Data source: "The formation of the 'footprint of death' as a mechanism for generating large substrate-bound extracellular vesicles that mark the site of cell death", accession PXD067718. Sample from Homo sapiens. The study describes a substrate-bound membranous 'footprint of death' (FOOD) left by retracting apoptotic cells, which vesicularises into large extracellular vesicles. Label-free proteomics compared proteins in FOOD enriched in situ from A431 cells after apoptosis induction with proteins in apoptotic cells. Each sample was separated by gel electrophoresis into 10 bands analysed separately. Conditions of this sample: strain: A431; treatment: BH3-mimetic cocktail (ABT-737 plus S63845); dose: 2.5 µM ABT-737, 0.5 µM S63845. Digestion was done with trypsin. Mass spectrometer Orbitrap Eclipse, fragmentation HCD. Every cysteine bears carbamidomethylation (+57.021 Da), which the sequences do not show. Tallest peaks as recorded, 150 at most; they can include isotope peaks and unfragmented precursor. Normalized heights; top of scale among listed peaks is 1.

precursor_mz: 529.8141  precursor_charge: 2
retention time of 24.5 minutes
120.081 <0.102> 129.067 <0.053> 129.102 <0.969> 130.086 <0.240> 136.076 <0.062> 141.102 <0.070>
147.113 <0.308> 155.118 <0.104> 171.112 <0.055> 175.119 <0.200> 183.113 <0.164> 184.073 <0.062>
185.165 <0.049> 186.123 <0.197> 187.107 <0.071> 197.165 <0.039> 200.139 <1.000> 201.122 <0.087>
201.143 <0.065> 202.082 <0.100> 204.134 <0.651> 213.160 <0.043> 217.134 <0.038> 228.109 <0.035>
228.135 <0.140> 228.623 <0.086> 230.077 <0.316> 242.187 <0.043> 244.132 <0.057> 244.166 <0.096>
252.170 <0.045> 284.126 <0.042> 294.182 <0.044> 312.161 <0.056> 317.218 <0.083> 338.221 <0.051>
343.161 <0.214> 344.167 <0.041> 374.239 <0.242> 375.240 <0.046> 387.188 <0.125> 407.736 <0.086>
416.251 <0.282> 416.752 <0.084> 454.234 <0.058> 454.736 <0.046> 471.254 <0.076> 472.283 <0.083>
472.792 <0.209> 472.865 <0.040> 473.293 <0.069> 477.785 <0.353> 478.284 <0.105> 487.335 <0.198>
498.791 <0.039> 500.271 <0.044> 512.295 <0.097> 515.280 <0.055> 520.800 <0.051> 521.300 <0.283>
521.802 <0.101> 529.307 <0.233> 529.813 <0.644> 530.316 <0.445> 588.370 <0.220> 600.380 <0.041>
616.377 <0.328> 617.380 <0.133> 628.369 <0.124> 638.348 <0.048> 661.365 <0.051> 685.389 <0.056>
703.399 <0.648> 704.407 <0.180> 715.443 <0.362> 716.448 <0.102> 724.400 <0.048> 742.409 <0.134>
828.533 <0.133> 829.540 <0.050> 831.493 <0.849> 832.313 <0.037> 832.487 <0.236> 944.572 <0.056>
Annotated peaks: [(129.10, "y1-H2O"), (130.09, "y1-NH3"), (147.11, "y1"), (171.11, "int. LG"), (186.12, "y2-H2O"), (187.11, "y2-NH3"), (200.14, "a2"), (201.14, "a2+i"), (204.13, "y2"), (228.14, "b2"), (242.19, "int. LK"), (244.13, "int. KD"), (244.17, "y5(2+)"), (317.22, "y3"), (338.22, "b3-H2O"), (374.24, "y4"), (375.24, "y4+i"), (387.19, "int. DTLG"), (407.74, "y8-NH3(2+)"), (416.25, "y8(2+)"), (416.75, "y8(2+)+i"), (454.23, "b4-NH3"), (471.25, "b4"), (472.79, "y9(2+)"), (473.29, "y9(2+)+i"), (521.30, "precursor-NH3(2+)"), (521.80, "precursor-NH3(2+)+i"), (529.81, "precursor(2+)"), (530.32, "precursor(2+)+i"), (588.37, "y6"), (685.39, "b6"), (703.40, "y7"), (704.41, "y7+i"), (724.40, "b7-H2O"), (742.41, "b7"), (831.49, "y8"), (944.57, "y9")]
Proposed sequence: NLKDTLGIGK
Chance of being right: 75%
Lower-ranked matches: NLKDTLGLGK 25%
Observed mass: 1057.614 Da